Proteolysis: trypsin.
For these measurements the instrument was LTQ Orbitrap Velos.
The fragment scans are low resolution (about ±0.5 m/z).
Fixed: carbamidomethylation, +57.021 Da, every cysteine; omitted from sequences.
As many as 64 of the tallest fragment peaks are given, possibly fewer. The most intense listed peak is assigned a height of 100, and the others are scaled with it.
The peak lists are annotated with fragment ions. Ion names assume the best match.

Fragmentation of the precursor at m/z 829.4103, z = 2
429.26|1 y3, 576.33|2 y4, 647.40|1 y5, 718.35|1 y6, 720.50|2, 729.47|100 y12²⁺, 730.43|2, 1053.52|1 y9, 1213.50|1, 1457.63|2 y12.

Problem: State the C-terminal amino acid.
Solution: Arginine, R.

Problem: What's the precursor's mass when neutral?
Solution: Evaluating 2 × (m/z − 1.00728) gives 1656.806 Da.

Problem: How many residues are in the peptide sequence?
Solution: Number of residues: 14.

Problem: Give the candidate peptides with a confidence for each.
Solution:
- TVPFCSTFAAFFTR(+6) (0.99)